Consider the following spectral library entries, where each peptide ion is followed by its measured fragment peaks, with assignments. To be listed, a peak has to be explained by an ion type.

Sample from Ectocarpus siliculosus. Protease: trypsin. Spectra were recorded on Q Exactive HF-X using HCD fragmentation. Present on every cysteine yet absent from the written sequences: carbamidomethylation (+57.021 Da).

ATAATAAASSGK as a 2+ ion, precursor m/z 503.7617
84.081 16 immonium K-NH3
129.103 53 y1-H2O
145.097 87 a2
147.113 21 y1
155.082 73 b2-H2O
173.092 100 b2
204.134 12 y2
226.119 98 b3-H2O
244.129 47 b3
291.169 22 y3
315.166 24 b4
373.196 15 y9-H2O(2+)
378.198 21 y4
398.204 12 b5-H2O
408.715 15 y10-H2O(2+)
449.236 24 y5
494.758 16 p-H2O(2+)
520.273 35 y6
591.311 48 y7
692.360 77 y8
745.383 11 y9-H2O
763.400 49 y9
834.432 51 y10
ID confidence: near certain, 99%

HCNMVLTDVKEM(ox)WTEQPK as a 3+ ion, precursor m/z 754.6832
226.155 19 y2-H2O
244.166 100 y2
298.098 35 b2
354.214 9 y3-H2O
355.199 10 y3-NH3
406.122 8 int(CNM)
543.180 16 b4
596.786 16 y9(2+)
602.312 14 y5
642.248 35 b5
646.315 25 y10(2+)
664.310 14 b11(2+)
733.351 32 p-CH4SO(3+)
749.012 13 p-NH3(3+)
771.373 11 y6-NH3
788.398 13 y6
918.407 10 y7-NH3
935.420 15 y7
954.399 13 b8-NH3
971.402 32 b8
982.971 10 y16(2+)
1000.471 23 y8-CH4SO
1062.989 10 y17(2+)
1063.489 15 y17(2+)+i
1064.472 33 y8
1070.479 25 b9
1192.556 14 y9
ID confidence: near certain, 99%

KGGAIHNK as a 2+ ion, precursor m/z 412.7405
84.082 100 immonium K-NH3
87.056 3 immonium N
101.108 9 a1
110.072 16 immonium H
129.103 80 y1-H2O
130.087 5 y1-NH3
147.113 12 y1
169.098 3 b2-NH3
226.119 12 b3-NH3
243.147 4 b3
244.132 9 y2-NH3
261.156 19 y2
274.155 4 b6-NH3(2+)
282.669 5 b6(2+)
297.158 3 b4-NH3
331.176 4 b7-NH3(2+)
339.690 5 b7(2+)
348.692 6 y7(2+)
380.205 4 y3-H2O
381.189 5 y3-NH3
398.216 11 y3
399.273 3 a5
403.737 4 p-H2O(2+)
404.230 24 p-NH3(2+)
410.242 2 b5-NH3
427.270 4 b5
436.230 8 int(AIHN)
511.305 2 y4
536.332 5 a6
564.326 7 b6
639.354 3 y6
678.377 2 b7
679.357 3 y7-NH3
696.381 14 y7
ID confidence: near certain, 99%

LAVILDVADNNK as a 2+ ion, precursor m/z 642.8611
129.103 37 y1-H2O
130.087 6 y1-NH3
143.118 6 int(AV-CO)
147.113 10 y1
157.134 28 a2
171.113 10 int(AV)
185.129 100 b2
185.165 30 int(VI-CO)
199.181 8 int(IL-CO)
213.160 19 int(VI)
227.176 7 int(IL)
261.157 8 y2
284.197 86 b3
342.205 5 int(ILD)
358.172 5 y3-NH3
369.286 15 a4
375.199 19 y3
397.281 17 b4
441.272 5 int(VILD)
490.227 16 y4
561.264 24 y5
660.333 20 y6
775.359 40 y7
888.443 50 y8
1001.528 28 y9
1100.599 9 y10
ID confidence: near certain, 99%

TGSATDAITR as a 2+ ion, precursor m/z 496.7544
74.061 29 a1
86.097 92 immonium L/I
112.088 12 immonium R-NH3
131.082 63 a2
159.077 100 b2
175.120 86 y1
228.097 29 b3-H2O
246.109 24 b3
276.166 14 y2
299.135 18 b4-H2O
365.199 15 y7-H2O(2+)
389.252 15 y3
408.716 35 y8-H2O(2+)
437.226 13 y9-H2O(2+)
460.289 37 y4
575.310 42 y5
676.363 59 y6
747.401 34 y7
834.439 31 y8
891.451 13 y9
ID confidence: near certain, 99%